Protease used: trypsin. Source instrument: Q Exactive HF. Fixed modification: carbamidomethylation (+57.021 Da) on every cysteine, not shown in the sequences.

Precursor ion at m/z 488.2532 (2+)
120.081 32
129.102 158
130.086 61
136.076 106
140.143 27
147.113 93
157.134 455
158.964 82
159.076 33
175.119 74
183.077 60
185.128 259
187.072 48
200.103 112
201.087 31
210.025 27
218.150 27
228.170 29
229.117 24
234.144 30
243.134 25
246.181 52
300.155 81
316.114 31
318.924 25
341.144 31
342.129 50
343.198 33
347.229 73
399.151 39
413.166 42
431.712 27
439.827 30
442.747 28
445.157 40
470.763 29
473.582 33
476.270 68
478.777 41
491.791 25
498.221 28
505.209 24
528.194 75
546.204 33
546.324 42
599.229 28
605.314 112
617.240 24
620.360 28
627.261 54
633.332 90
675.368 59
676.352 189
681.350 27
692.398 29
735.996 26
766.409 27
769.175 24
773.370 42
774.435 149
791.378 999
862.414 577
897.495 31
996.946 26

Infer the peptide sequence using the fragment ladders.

The precursor sits at m/z 488.2532 with charge 2+, so the neutral mass is 974.492 Da.

Series: y; read from: C-terminus; start: water plus a proton (19.018):
y1 147.113: +128.095 = K
y2 246.181: +99.068 = V
y3 347.229: +101.048 = T
y4 476.270: +129.041 = E
y5 605.314: +129.044 = E
y6 676.352: +71.038 = A
y7 791.378: +115.026 = D
y8 862.414: +71.036 = A
From the last y ion to the intact peptide (MH+): 113.09 = L/I

b ions in order from the N-terminus, measured from a proton (1.007):
b2 185.128: +184.121 = a gap, perhaps A + L/I
b3 300.155: +115.027 = D

Sequence matched: LADAEETVK (theoretical mass 974.492 Da). Telling L from I takes more than these masses.

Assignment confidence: confident, 99%
Peak labels:
129.102	y1-H2O
130.086	y1-NH3
147.113	y1
157.134	a2
159.076	int. AD-CO
183.077	int. AE-H2O
185.128	b2
187.072	int. AD
201.087	int. AE
228.170	y2-H2O
246.181	y2
300.155	b3
316.114	int. DAE
347.229	y3
431.712	y8 2+
445.157	int. DAEE
476.270	y4
605.314	y5
676.352	y6
773.370	y7-H2O
791.378	y7
862.414	y8